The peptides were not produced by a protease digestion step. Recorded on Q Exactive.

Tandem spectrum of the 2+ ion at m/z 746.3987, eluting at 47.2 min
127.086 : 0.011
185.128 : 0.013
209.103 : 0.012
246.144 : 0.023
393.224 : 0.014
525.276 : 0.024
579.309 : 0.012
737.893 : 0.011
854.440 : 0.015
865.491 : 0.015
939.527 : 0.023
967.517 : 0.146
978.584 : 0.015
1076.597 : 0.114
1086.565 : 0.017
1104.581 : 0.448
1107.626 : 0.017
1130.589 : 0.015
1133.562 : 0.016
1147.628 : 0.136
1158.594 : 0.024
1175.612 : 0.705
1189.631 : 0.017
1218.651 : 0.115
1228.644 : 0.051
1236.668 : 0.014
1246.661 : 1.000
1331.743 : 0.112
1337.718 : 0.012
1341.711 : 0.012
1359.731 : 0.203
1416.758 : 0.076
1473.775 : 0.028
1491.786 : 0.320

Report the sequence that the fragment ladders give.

The uncharged mass of the precursor at m/z 746.3987 (2+) is 1490.783 Da.

With water plus a proton (19.018) as the starting point, the y ladder from the C-terminus reads:
y(n) 246.144: +227.126 = a gap, perhaps A + R, or L/I + N, or Q + V
y(n) 525.276: +279.132 = a stretch of undetermined residues
y(n) 865.491: +340.215 = a stretch of undetermined residues
y(n) 978.584: +113.093 = L/I
y(n) 1107.626: +129.042 = E
y(n) 1236.668: +129.042 = E
y(n) 1337.718: +101.050 = T
Step from the last y ion to MH+: 154.07 = a gap, perhaps G + P

b series, reading in from the N-terminus, initial value a proton (1.007):
b(n) 854.440: +853.433 = a stretch of undetermined residues
b(n) 967.517: +113.077 = L/I
b(n) 1104.581: +137.064 = H
b(n) 1175.612: +71.031 = A
b(n) 1246.661: +71.049 = A
b(n) 1359.731: +113.070 = L/I
b(n) 1416.758: +57.027 = G
Final b -> MH+ less water: 57.02 = G

From b 854.440, y 865.491 and the neutral mass: 227.13 = a gap, perhaps A + R, or L/I + N, or Q + V

Putting the steps together: {154.07}TEEL{227.13}LHAALGG. This is not a full sequence. Read L as L or I.

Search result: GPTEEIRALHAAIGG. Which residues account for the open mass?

154.07 = GP (calculated 154.074)
227.13 = RA (calculated 227.138)
Total: 1490.784 Da calculated, 1490.783 Da from the precursor.

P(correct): 99%
Interpreted peaks: a(2) = 127.086; int(AL) = 185.128; int(HA) = 209.103; y(3) = 246.144; int(ALHA) = 393.224; y(6) = 525.276; b(11)-H2O²⁺ = 579.309; prec-NH3²⁺ = 737.893; b(8) = 854.440; y(9) = 865.491; a(9) = 939.527; b(9) = 967.517; y(10) = 978.584; b(10)-H2O = 1086.565; b(10) = 1104.581; y(11) = 1107.626; a(11) = 1147.628; b(11)-NH3 = 1158.594; b(11) = 1175.612; y(12)-H2O = 1218.651; b(12)-H2O = 1228.644; y(12) = 1236.668; b(12) = 1246.661; a(13) = 1331.743; y(13) = 1337.718; b(13)-H2O = 1341.711; b(13) = 1359.731; b(14) = 1416.758; prec = 1491.786